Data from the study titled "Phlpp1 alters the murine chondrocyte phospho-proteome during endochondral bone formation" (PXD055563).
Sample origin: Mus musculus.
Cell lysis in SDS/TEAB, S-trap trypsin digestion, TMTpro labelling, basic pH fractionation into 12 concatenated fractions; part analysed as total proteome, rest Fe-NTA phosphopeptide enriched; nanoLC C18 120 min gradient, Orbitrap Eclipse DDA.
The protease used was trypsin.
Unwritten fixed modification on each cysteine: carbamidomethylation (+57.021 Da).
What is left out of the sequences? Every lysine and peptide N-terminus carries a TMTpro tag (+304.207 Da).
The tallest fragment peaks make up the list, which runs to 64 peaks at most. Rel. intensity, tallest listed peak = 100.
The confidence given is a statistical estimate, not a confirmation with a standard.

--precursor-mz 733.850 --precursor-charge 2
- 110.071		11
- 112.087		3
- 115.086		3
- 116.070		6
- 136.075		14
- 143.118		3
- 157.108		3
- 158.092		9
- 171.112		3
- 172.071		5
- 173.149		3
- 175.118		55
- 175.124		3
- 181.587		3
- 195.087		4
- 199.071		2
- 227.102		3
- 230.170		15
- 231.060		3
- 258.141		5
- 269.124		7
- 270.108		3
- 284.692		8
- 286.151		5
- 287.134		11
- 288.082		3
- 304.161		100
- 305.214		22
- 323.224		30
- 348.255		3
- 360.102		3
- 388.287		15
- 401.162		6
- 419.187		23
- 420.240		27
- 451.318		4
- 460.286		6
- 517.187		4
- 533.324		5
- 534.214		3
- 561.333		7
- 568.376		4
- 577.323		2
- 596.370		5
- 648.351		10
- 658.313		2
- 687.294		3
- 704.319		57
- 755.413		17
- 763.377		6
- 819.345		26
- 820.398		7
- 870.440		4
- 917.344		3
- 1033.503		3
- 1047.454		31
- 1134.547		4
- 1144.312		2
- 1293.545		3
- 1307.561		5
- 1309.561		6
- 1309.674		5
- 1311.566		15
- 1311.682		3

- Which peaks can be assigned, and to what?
  y1 +R = 175.12, y2 +E = 304.16, y3 +D = 419.19, y4 +D = 534.21, y6 +GI = 704.32, y7 +D = 819.35, y9 +LD = 1047.45, b1 +N(deam) = 420.24, b2 +L = 533.32, b3 +D = 648.35, b4 +D = 763.38, b5 +G = 820.40, y1-18 = 157.11, y1-17 = 158.09, y2-18 = 286.15, y2-17 = 287.13, y4-17 = 517.19, y6-17 = 687.29, y8-17 = 917.34, GI-28 internal = 143.12, GI internal = 171.11, DD internal = 231.06, DDG internal = 288.08, DDE internal = 360.10, LDDG internal = 401.16, imm(R-17) = 112.09, tag ion = 305.21

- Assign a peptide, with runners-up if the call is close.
  N(deam)LDDGIDDER
Estimated confidence: 99%